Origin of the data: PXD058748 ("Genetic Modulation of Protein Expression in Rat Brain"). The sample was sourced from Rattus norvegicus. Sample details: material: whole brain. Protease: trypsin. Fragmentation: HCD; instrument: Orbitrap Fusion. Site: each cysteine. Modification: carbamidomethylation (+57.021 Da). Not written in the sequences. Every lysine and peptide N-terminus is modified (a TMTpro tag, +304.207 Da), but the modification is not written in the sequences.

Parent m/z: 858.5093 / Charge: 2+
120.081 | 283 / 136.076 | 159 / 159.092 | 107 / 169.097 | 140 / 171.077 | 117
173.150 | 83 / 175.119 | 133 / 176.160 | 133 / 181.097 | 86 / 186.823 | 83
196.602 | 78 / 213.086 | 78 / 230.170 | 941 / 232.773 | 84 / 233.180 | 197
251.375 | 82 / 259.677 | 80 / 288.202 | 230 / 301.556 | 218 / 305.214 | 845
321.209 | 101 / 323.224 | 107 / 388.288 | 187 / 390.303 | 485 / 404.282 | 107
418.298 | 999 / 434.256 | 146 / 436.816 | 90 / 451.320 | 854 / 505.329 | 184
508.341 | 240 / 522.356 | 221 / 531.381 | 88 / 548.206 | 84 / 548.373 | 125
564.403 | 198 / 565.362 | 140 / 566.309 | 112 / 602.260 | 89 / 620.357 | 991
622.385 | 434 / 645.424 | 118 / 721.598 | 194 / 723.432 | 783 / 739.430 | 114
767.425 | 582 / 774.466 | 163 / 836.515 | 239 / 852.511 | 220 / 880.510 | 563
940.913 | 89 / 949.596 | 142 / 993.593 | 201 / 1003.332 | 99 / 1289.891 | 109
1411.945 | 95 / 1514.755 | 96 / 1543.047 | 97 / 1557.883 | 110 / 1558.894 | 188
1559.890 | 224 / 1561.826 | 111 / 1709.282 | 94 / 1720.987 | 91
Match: LSDFLITGGGK
Certainty: very strong
Elemental formula: C66[13C]14H132N14[15N]4O22
Precursor mass error: -4.3 ppm
Residues whose order the peaks leave open: none
Peak identities:
* 120.081 = F immonium
* 305.214 = tag ion
* 390.303 = a1
* 418.298 = b1
* 451.320 = y1
* 505.329 = b2
* 508.341 = y2
* 565.362 = y3
* 620.357 = b3
* 622.385 = y4
* 723.432 = y5
* 739.430 = a4
* 767.425 = b4
* 836.515 = y6
* 852.511 = a5
* 880.510 = b5
* 949.596 = y7
* 993.593 = b6